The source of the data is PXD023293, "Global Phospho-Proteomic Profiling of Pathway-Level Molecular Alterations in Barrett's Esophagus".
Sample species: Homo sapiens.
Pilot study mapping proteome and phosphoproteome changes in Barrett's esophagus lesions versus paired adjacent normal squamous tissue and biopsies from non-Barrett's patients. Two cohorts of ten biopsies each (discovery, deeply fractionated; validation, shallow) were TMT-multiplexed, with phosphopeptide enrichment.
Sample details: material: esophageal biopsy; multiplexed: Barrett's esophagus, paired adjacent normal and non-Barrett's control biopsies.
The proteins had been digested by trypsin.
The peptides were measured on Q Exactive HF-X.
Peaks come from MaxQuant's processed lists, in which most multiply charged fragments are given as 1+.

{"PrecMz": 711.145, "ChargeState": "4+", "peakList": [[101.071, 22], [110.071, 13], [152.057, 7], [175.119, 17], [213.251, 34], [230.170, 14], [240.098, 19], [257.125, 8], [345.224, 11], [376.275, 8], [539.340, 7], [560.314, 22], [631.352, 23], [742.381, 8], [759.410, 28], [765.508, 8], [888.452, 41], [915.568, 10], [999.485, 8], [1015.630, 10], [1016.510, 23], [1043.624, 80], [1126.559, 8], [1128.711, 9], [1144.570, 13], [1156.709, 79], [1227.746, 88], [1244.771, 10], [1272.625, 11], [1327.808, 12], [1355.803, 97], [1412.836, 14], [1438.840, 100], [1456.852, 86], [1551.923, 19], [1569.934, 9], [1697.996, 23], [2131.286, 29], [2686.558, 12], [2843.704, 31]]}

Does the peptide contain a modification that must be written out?
Yes: a TMT 6/10/11-plex tag on the N-terminus and a TMT 6/10/11-plex tag on K2.

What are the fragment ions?
y1 175.119
y3 345.224
y5 560.314
y6 631.352
y7 759.410
y8 888.452
y9 1016.510
y10 1144.570
y11 1272.625
b4 915.568
b5 1043.624
b6 1156.709
b7 1227.746
b8 1355.803
b9 1456.852
b10 1569.934
b11 1697.996
y7-NH3 742.381
y9-NH3 999.485
y10-H2O 1126.559
b9-H2O 1438.840
b10-H2O 1551.923
a5 1015.630
a6 1128.711
a8 1327.808
internal-QQ 257.125
immonium Q 101.071
tag ion 230.170

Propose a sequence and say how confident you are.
{"(tmt)-EK(tmt)QAQLAQTLQQQEQASQGLR": "99%"}

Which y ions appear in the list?
y1, y3, y5, y6, y7, y8, y9, y10 and y11.

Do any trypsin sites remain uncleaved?
Missed sites: 1, after K2.

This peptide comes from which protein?
Nuclear mitotic apparatus protein 1 (NUMA1, Q14980), residues 530 to 550.